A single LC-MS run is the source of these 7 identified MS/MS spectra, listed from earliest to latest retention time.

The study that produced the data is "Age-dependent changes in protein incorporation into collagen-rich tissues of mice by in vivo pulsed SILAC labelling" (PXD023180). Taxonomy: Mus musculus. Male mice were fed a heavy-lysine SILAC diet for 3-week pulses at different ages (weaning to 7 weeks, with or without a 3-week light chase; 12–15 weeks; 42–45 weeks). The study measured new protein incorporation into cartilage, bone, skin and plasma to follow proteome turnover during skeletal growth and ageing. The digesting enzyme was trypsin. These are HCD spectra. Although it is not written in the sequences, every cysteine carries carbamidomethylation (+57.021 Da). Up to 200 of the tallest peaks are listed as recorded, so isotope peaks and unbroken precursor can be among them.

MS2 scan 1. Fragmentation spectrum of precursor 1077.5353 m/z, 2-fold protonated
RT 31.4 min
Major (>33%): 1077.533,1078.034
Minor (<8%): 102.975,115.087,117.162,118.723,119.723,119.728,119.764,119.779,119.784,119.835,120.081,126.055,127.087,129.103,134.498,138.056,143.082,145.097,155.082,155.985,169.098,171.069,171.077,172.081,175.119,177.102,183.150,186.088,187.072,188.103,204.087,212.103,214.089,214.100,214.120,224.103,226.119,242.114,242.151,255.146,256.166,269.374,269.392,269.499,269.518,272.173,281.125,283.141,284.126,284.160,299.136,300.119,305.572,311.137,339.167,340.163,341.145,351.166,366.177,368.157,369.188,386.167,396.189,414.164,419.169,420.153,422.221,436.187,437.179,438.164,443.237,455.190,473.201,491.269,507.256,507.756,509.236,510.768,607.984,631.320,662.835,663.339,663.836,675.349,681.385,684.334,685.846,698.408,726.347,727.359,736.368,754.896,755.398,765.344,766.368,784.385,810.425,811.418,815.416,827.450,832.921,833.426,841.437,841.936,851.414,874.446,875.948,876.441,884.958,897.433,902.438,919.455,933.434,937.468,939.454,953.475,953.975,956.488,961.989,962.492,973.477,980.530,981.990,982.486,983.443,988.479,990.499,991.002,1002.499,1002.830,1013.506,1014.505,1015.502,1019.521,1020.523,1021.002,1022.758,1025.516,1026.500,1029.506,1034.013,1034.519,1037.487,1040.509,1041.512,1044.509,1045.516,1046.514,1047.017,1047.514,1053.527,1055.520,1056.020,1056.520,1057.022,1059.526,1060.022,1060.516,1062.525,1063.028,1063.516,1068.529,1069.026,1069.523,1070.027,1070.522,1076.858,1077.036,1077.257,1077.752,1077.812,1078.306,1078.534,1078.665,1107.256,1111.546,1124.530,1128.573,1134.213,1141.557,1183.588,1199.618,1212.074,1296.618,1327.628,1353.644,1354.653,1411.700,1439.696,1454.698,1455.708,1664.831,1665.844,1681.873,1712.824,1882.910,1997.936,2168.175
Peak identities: y1 at 175.119, y2 at 272.173, y4 at 443.237, y6 at 698.408, y7 at 827.450, y8 at 956.488, y10 at 1128.573, y11 at 1199.618, y13^2+ at 685.846, y14^2+ at 736.368, y16 at 1681.873, y16^2+ at 841.437, y17^2+ at 884.958, y19^2+ at 961.989, y20^2+ at 990.499, y21^2+ at 1034.013, b5 at 386.167, b6 at 473.201, b9 at 784.385, b12 at 1026.500, b15 at 1327.628, b20 at 1882.910, y2-NH3 at 255.146, y3-NH3 at 369.188, y6-NH3 at 681.385, y7-NH3 at 810.425, y9-NH3 at 1040.509, y10-NH3 at 1111.546, y12-NH3 at 1296.618, y13-NH3 at 1353.644, y14-NH3 at 1454.698, y14-H2O^2+ at 727.359, y16-NH3 at 1664.831, y16-NH3^2+ at 832.921, y17-H2O^2+ at 875.948, y19-NH3^2+ at 953.475, y20-NH3^2+ at 981.990, y21-NH3^2+ at 1025.516, b4-H2O at 311.137, b5-H2O at 368.157, b6-H2O at 455.190, b9-H2O at 766.368, b20-NH3^2+ at 933.434, precursor-H2O^2+ at 1068.529, precursor^2+ at 1077.533, int GPG at 212.103, int SGP-H2O at 224.103, int SGP at 242.114, int SGPG at 299.136, int PGSP at 339.167, y16-NH3^2+ 13C at 833.426, y16^2+ 13C at 841.936, y19-NH3^2+ 13C at 953.975, y19^2+ 13C at 962.492, y20-NH3^2+ 13C at 982.486, y20^2+ 13C at 991.002, y21^2+ 13C at 1034.519, y9-NH3 13C at 1041.512, precursor-H2O^2+ 13C at 1069.026, precursor-H2O^2+ 13C2 at 1069.523, precursor-H2O^2+ 13C3 at 1070.027, precursor^2+ 13C at 1078.034, precursor^2+ 13C2 at 1078.534, y13-NH3 13C at 1354.653, y14-NH3 13C at 1455.708, y16-NH3 13C at 1665.844
Assignment: SSGPGSPLTGNAATEEVRGNPR [99%]
Calculated monoisotopic mass: 2153.0461 Da; Precursor error: +4.6 ppm; Protein: Collagen alpha-1(XII) chain (Col12a1, Q60847); Location: 797-818

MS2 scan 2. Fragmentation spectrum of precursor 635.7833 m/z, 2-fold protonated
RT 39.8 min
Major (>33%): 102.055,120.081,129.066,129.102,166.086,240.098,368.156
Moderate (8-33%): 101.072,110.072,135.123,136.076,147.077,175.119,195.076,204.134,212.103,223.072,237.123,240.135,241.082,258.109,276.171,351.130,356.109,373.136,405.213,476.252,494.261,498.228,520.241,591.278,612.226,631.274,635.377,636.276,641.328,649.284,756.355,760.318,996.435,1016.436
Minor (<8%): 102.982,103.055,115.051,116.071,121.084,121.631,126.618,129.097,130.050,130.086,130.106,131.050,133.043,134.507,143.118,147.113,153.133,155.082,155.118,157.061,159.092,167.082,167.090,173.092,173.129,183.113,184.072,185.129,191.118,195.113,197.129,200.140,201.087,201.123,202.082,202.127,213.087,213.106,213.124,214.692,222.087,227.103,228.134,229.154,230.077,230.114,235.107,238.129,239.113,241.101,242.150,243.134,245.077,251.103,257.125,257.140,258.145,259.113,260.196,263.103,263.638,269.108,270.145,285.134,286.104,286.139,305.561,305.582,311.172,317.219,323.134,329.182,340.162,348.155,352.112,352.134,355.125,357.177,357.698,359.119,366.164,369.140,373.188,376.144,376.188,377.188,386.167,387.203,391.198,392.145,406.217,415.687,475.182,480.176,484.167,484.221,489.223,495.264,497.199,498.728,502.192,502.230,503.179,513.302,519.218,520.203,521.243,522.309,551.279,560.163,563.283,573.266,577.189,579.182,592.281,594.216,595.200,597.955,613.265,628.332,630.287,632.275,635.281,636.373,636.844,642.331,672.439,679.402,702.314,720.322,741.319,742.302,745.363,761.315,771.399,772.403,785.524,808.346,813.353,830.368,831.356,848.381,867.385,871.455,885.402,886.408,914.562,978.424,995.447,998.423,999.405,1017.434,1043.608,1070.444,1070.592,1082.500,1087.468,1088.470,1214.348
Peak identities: y1 at 166.086, y2 at 237.123, y3 at 366.164, y4 at 494.261, y5 at 641.328, y6 at 756.355, y7 at 885.402, b2 at 258.109, b3 at 386.167, y3-H2O at 348.155, y4-H2O at 476.252, y7-H2O at 867.385, y8-H2O at 995.447, y8-NH3 at 996.435, y8-H2O^2+ at 498.228, b2-H2O at 240.098, b2-NH3 at 241.082, b3-H2O at 368.156, b3-NH3 at 369.140, b4-H2O at 497.199, b5-H2O at 612.226, b8-H2O at 1016.436, b9-H2O at 1087.468, a1 at 102.055, a2 at 230.114, int EA-CO at 173.092, int EA at 201.087, int DF-CO at 235.107, int KE-H2O at 240.135, int ED at 245.077, int QQ at 257.125, int KE at 258.145, int DF at 263.103, int FK at 276.171, int KEA-H2O at 311.172, int KEA at 329.182, int QED-H2O at 355.125, int QED at 373.136, int FKE-H2O at 387.203, int DFK at 391.198, int EDF at 392.145, int FKE at 405.213, int QEDF at 520.203, int EDFK at 520.241, Imm-Q at 101.072, Imm-F at 120.081, Imm-F 13C at 121.084, y1 13C at 167.090, y2 13C at 238.129, b2-H2O 13C at 241.101, b2 13C at 259.113, int FKE 13C at 406.217, y4 13C at 495.264, y8-H2O^2+ 13C at 498.728, int EDFK 13C at 521.243, y5 13C at 642.331, y7 13C at 886.408, b8-H2O 13C at 1017.434
Assignment: EQQEDFKEAF [99%]
Calculated monoisotopic mass: 1269.5513 Da; Precursor error: +0.6 ppm; Protein: Myosin light chain 1/3, skeletal muscle isoform (Myl1, P05977); Location: 44-53

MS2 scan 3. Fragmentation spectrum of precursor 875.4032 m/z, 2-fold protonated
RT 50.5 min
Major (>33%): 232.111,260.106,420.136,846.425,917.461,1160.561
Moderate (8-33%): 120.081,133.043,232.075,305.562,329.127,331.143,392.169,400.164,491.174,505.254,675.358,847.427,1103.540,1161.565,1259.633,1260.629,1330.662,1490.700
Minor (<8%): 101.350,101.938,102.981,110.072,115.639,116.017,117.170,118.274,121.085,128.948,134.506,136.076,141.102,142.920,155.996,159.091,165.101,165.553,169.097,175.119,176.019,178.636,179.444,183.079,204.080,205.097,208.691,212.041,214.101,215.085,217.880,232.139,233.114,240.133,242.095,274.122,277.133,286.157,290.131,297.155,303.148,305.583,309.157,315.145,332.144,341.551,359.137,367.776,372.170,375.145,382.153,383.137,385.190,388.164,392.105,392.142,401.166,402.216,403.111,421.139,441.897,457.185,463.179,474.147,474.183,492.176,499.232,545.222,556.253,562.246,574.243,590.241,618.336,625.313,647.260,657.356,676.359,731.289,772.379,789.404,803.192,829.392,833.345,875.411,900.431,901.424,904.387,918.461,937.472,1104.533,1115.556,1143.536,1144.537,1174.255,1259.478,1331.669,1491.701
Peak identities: y1 at 175.119, y2 at 232.139, y3 at 392.169, y4 at 505.254, y5 at 618.336, y6 at 675.358, y7 at 789.404, y8 at 846.425, y9 at 917.461, y10 at 1103.540, y11 at 1160.561, y12 at 1259.633, y13 at 1330.662, y14 at 1490.700, b2 at 260.106, b3 at 420.136, b4 at 491.174, b5 at 590.241, b6 at 647.260, b7 at 833.345, b8 at 904.387, y3-NH3 at 375.145, y7-NH3 at 772.379, y8-NH3 at 829.392, y9-NH3 at 900.431, y11-NH3 at 1143.536, b2-H2O at 242.095, a1 at 133.043, a2 at 232.111, a3 at 392.142, a4 at 463.179, a5 at 562.246, int CA-CO at 204.080, int CA at 232.075, int LC at 274.122, int GWA at 315.145, int VCA at 331.143, int CAVG at 388.164, Imm-W at 159.091, a2 13C at 233.114, int VCA 13C at 332.144, b3 13C at 421.139, b4 13C at 492.176, y6 13C at 676.359, y8 13C at 847.427, y9 13C at 918.461, y11-NH3 13C at 1144.537, y11 13C at 1161.565, y12 13C at 1260.629, y13 13C at 1331.669, y14 13C at 1491.701
Assignment: CVCAVGWAGNGLLCGR [99%]
Calculated monoisotopic mass: 1748.7909 Da; Precursor error: +0.5 ppm

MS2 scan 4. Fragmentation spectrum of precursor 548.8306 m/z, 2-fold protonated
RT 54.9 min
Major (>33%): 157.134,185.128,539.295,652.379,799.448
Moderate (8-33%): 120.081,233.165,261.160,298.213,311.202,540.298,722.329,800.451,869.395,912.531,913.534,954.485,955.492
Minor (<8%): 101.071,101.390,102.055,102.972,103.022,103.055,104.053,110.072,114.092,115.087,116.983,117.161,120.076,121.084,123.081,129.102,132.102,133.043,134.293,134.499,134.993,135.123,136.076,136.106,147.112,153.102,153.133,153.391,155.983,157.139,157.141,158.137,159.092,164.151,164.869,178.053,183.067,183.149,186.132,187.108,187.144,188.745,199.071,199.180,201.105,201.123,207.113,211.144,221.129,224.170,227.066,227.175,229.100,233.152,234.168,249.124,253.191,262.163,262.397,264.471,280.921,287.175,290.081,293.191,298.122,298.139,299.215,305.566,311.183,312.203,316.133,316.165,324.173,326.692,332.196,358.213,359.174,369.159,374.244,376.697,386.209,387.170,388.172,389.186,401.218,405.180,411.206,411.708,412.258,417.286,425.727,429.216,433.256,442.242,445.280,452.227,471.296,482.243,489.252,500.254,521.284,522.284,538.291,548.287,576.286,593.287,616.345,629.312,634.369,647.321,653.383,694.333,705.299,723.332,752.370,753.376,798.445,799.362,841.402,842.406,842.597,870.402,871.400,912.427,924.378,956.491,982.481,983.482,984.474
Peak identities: y1 at 153.133, y2 at 224.170, y3 at 311.202, y4 at 442.242, y5 at 539.295, y6 at 652.379, y6^2+ at 326.692, y7 at 799.448, y8 at 912.531, b2 at 185.128, b3 at 298.213, b4 at 445.280, y1-H2O at 135.123, y1-NH3 at 136.106, y3-H2O at 293.191, y5-H2O at 521.284, y6-H2O at 634.369, a2 at 157.134, a4 at 417.286, int LP-CO at 183.149, int IL-CO at 199.180, int PM-CO at 201.105, int LP at 211.144, int IL at 227.175, int PM at 229.100, int LF-CO at 233.165, int LF at 261.160, int PMS-H2O at 298.122, int PMS at 316.133, int FLP at 358.213, int ILF at 374.244, int PMSA at 387.170, int LPMS at 429.216, int LFLP at 471.296, int FLPM at 489.252, Imm-M at 104.053, Imm-F at 120.081, Imm-F 13C at 121.084, a2 13C at 158.137, b2 13C at 186.132, int LF-CO 13C at 234.168, int LF 13C at 262.163, b3 13C at 299.215, y3 13C at 312.203, int PMSA 13C at 388.172, y5-H2O 13C at 522.284, y5 13C at 540.298, y6 13C at 653.383, y7 13C at 800.451, y8 13C at 913.534
Assignment: AILFLPMSAK[Label:13C(6)] [99%]
Calculated monoisotopic mass: 1095.6458 Da; Precursor error: +0.8 ppm; Protein: Fibroblast growth factor 2 (Fgf2, P15655); Location: 144-153

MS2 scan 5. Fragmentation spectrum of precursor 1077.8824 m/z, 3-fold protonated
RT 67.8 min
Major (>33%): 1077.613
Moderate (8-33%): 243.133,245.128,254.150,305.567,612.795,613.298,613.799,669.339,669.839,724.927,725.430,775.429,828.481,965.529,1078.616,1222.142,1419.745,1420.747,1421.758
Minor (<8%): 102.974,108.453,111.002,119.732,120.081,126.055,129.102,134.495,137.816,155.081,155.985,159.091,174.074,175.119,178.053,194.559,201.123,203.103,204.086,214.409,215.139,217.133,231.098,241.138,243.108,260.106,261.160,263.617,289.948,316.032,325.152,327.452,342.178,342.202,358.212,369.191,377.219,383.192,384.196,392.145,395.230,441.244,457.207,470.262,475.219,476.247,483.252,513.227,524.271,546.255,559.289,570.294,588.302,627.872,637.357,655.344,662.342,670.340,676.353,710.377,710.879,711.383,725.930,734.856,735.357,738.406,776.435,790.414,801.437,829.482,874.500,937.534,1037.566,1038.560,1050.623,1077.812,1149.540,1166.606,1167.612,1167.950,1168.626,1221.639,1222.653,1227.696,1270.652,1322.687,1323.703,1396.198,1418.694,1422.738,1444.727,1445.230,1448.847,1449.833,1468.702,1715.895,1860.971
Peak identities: y1 at 175.119, y4 at 476.247, y6 at 676.353, y7 at 775.429, y8 at 874.500, y9 at 1037.566, y10 at 1166.606, y12 at 1322.687, y13 at 1419.745, y13^2+ at 710.377, y25^2+ at 1396.198, y26^2+ at 1444.727, b2 at 243.133, b3 at 342.202, a2 at 215.139, int PGV at 254.150, int PGVE at 383.192, int PGVEY at 546.255, int PGVE 13C at 384.196, y13^2+ 13C at 710.879, y13^2+ 13C2 at 711.383, y7 13C at 776.435, y9 13C at 1038.560, y10 13C at 1167.612, y13 13C at 1420.747, y13 13C2 at 1421.758, y26^2+ 13C at 1445.230
Assignment: LEVPPEADRTQ[Deamidated]LTDLMPGVEYVVTVTAER at M+2 [90%]
Calculated monoisotopic mass: 3228.6224 Da

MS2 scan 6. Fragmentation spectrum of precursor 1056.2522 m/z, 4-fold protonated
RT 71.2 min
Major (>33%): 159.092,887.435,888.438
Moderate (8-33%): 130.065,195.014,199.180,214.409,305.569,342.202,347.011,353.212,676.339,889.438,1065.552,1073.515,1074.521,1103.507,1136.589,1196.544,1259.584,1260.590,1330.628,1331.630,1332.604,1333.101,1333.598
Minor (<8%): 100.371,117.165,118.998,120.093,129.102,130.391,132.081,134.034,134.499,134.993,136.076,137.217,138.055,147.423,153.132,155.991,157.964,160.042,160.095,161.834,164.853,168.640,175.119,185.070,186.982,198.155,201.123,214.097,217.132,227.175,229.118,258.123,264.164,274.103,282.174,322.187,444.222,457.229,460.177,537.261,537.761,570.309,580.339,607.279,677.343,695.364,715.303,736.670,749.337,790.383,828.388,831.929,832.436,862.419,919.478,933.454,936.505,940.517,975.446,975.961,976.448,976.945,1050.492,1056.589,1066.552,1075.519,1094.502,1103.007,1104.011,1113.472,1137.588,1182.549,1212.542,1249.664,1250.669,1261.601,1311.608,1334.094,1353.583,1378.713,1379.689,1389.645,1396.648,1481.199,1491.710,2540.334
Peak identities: y1 at 175.119, y2 at 322.187, y5 at 676.339, y6 at 790.383, y7 at 887.435, y7^2+ at 444.222, y8 at 1073.515, y8^2+ at 537.261, y9 at 1259.584, y10 at 1330.628, b2 at 229.118, b9 at 1113.472, b10 at 1212.542, b11 at 1311.608, b17^2+ at 975.446, b20^2+ at 1103.007, b24^2+ at 1332.604, b27^2+ at 1481.199, b19-H2O^2+ at 1050.492, b20-NH3^2+ at 1094.502, a2 at 201.123, int LL-CO at 199.180, int LL at 227.175, int AW at 258.123, int TGD at 274.103, int DLL at 342.202, Imm-Y at 136.076, Imm-W at 159.092, Imm-W 13C at 160.095, y8^2+ 13C at 537.761, y5 13C at 677.343, y7 13C at 888.438, y7 13C2 at 889.438, y8 13C at 1074.521, y8 13C2 at 1075.519, b20^2+ 13C at 1103.507, b20^2+ 13C2 at 1104.011, y9 13C at 1260.590, y9 13C2 at 1261.601, y10 13C at 1331.630, b24^2+ 13C at 1333.101, b24^2+ 13C2 at 1333.598, b24^2+ 13C3 at 1334.094
Assignment: VEADKYEYDVVPFHEGAPASWTGDLLAWWPNPQEFR at M+2 [90%]
Calculated monoisotopic mass: 4218.9752 Da; Protein: Cartilage intermediate layer protein 2 (Cilp2, D3Z7H8); Location: 908-943

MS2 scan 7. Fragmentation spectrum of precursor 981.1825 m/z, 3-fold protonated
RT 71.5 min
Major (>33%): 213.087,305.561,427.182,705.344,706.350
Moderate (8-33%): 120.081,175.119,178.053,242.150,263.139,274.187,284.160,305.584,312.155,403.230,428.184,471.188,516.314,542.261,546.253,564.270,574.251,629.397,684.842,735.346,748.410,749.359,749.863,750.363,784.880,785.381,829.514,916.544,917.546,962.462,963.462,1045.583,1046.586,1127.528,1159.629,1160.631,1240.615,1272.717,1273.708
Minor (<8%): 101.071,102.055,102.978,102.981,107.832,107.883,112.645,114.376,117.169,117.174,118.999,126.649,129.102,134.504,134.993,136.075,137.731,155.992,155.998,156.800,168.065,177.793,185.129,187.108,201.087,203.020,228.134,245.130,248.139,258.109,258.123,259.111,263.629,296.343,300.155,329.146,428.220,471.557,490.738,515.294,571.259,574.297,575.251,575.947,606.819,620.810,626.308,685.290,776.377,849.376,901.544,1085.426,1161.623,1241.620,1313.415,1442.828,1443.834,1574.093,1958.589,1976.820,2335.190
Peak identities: y1 at 175.119, y2 at 274.187, y3 at 403.230, y4 at 516.314, y5 at 629.397, y7 at 829.514, y8 at 916.544, y9 at 1045.583, y10 at 1159.629, y11 at 1272.717, y13 at 1442.828, b4 at 428.220, b5^2+ at 263.139, b11 at 1127.528, b11^2+ at 564.270, b12 at 1240.615, b12^2+ at 620.810, b13^2+ at 684.842, b14^2+ at 749.359, b15^2+ at 784.880, b10-H2O^2+ at 490.738, a2 at 187.108, int LAD at 300.155, int QEA at 329.146, Imm-Q at 101.071, Imm-E at 102.055, b14^2+ 13C at 749.863, b14^2+ 13C2 at 750.363, b15^2+ 13C at 785.381, y8 13C at 917.546, y9 13C at 1046.586, y10 13C at 1160.631, b12 13C at 1241.620, y13 13C at 1443.834
Assignment: VN[Deamidated]GRPLADSSELQEAVLNESSLLLEVR at M+2 [90%]
Calculated monoisotopic mass: 2938.5247 Da; Protein: Serine protease HTRA3 (Htra3, Q9D236); Location: 417-443